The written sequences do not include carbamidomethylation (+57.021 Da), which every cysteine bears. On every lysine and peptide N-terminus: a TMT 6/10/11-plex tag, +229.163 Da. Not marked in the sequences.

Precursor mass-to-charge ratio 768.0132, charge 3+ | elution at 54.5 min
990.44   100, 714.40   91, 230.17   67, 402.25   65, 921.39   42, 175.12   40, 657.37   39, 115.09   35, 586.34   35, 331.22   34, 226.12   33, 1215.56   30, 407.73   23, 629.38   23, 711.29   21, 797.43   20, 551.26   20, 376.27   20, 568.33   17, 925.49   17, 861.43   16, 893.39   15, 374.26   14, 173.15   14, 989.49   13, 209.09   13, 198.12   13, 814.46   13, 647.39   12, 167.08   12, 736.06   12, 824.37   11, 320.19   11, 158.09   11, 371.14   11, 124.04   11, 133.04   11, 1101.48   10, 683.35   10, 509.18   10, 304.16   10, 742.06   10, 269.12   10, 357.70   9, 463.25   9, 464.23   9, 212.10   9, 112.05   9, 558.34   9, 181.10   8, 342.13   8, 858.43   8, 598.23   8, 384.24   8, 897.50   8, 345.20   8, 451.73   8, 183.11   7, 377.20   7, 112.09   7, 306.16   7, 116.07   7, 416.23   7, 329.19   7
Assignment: TAPSAGM[+15.9949]QPQPS[+79.9663]LCSSAMR
Assignment confidence: 99%
Modifications: oxidation on M7 and phosphorylation on S12
Elemental formula: C87[13C]4H154N26[15N]O34PS3
Error: +1.0 ppm
Share of listed intensity explained: 66%
Cleavages seen: 14 of 18
Source protein: Calcium/calmodulin-dependent protein kinase type II subunit gamma (CAMK2G, Q13555)
Precursor neutral mass: 2301.018 Da
Fragment annotation:
990.44   100 [y9-H3PO4], 714.40   91 [b6], 230.17   67 [tag ion], 402.25   65 [b2], 921.39   42 [?], 175.12   40 [y1], 657.37   39 [b5], 115.09   35 [?], 586.34   35 [b4], 331.22   34 [b1], 226.12   33 [internal QP], 1215.56   30 [y11-H3PO4], 407.73   23 [?], 629.38   23 [a5], 711.29   21 [y6], 797.43   20 [b7-CH4SO], 551.26   20 [y5], 376.27   20 [?], 568.33   17 [b4-H2O], 925.49   17 [b8-CH4SO], 861.43   16 [b7], 893.39   15 [y8-H3PO4], 374.26   14 [a2], 173.15   14 [?], 989.49   13 [b8], 209.09   13 [?], 198.12   13 [internal QP-CO], 814.46   13 [?], 647.39   12 [?], 167.08   12 [?], 736.06   12 [?], 824.37   11 [y7], 320.19   11 [?], 158.09   11 [y1-NH3], 371.14   11 [?], 124.04   11 [?], 133.04   11 [C(cam) immonium], 1101.48   10 [?], 683.35   10 [?], 509.18   10 [?], 304.16   10 [?], 742.06   10 [?], 269.12   10 [?], 357.70   9 [?], 463.25   9 [?], 464.23   9 [y4], 212.10   9 [?], 112.05   9 [?], 558.34   9 [a4], 181.10   8 [?], 342.13   8 [?], 858.43   8 [?], 598.23   8 [?], 384.24   8 [b2-H2O], 897.50   8 [?], 345.20   8 [?], 451.73   8 [?], 183.11   7 [?], 377.20   7 [y3], 112.09   7 [R-NH3 immonium], 306.16   7 [y2], 116.07   7 [?], 416.23   7 [?], 329.19   7 [?]

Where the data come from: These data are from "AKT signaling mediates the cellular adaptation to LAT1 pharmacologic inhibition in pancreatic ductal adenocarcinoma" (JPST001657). Biological source: Homo sapiens. For digestion, trypsin was used. These spectra were measured on Q Exactive.